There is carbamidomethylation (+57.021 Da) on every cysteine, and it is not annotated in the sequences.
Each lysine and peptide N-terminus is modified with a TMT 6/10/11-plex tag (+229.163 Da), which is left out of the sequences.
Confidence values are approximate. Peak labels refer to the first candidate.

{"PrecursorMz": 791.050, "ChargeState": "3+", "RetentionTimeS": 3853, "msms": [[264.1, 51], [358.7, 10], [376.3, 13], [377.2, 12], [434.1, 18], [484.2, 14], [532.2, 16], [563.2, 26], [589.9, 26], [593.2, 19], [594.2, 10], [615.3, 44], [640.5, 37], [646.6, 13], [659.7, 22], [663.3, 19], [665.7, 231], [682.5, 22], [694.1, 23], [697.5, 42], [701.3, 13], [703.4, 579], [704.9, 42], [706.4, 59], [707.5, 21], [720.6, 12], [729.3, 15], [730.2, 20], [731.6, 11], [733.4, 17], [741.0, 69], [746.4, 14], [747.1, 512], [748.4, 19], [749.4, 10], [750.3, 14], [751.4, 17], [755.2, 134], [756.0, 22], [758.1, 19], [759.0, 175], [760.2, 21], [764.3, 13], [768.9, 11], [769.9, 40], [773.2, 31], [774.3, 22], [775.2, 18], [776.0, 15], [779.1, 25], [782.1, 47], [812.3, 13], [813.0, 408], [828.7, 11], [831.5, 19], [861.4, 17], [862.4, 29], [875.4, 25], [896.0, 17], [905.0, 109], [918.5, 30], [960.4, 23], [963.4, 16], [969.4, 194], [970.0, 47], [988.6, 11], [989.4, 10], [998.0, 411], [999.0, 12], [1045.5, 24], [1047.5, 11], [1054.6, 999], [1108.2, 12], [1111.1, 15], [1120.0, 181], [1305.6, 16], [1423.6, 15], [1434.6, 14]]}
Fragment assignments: 264.1 is y2 +MN; 563.2 is y5 +EGL; 747.1 is y7 +PS; 862.4 is y8 +D; 589.9 is b6++; 640.5 is b7++ +T; 704.9 is b8++ +E; 755.2 is b9++ +T; 813.0 is b10++ +D; 905.0 is b12++ +PS; 969.4 is b13++ +E; 998.0 is b14++ +G; 1054.6 is b15++ +L; 1120.0 is b16++ +M; 960.4 is b13-H2O++
Possible identities:
1. EKPSYDTETDPSEGLMN | 0.99
Elemental formula: C95[13C]8H161N21[15N]2O38S
Explained intensity: 59%
Bond coverage: 10 of 16
From protein: Calcyclin-binding protein (CACYBP, Q9HB71)
Observed mass: 2370.128 Da

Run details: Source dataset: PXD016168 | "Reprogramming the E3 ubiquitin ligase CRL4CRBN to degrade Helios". Sample origin: Homo sapiens. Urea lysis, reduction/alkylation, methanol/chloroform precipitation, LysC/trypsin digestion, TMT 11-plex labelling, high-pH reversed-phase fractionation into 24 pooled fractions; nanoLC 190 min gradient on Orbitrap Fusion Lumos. The sample: run type: fraction series; strain: Jurkat; material: cells; health: T-cell acute lymphoblastic leukemia cell line; time: 4 hours; tmt channels: vehicle (DMSO) x3, ALV1 1 µM, ALV2 1 µM; fraction: 6. Digested with trypsin. Acquisition details: instrument Orbitrap Fusion Lumos, fragmentation CID. Fragment masses are of low resolution, good to about 0.5 m/z.